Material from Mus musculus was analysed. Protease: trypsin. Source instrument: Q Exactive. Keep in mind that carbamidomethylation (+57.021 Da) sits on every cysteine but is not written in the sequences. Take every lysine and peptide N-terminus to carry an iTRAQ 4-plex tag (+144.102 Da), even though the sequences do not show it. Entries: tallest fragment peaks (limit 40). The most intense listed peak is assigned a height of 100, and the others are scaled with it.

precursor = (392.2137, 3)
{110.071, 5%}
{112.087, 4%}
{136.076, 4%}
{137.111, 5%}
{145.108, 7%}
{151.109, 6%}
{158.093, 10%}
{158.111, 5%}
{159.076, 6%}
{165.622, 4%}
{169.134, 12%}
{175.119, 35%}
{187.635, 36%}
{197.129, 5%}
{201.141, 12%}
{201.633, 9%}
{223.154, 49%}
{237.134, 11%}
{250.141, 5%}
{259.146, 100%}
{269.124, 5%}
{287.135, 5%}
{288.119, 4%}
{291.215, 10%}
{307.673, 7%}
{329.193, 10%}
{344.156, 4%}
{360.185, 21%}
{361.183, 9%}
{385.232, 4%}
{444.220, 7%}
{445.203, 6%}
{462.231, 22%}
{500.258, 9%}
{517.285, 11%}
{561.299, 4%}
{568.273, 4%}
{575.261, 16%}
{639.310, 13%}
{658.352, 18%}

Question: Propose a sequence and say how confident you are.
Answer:
  RTDPVTGER: 0.99

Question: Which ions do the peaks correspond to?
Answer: immonium R-NH3 = 112.09; tag ion = 145.11; b(1)(2+) = 151.11; y(1)-NH3 = 158.09; internal-TG = 159.08; internal-PV-CO = 169.13; y(1) = 175.12; internal-PV = 197.13; b(2)(2+) = 201.63; b(3)-H2O(2+) = 250.14; b(3)(2+) = 259.15; y(2)-NH3 = 287.14; internal-TGE = 288.12; b(4)(2+) = 307.67; y(3)-NH3 = 344.16; y(3) = 361.18; b(2)-NH3 = 385.23; y(4)-H2O = 444.22; y(4)-NH3 = 445.20; y(4) = 462.23; b(3)-NH3 = 500.26; b(3) = 517.29; y(5) = 561.30; y(6) = 658.35

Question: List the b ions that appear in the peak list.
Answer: b1, b2, b3 and b4.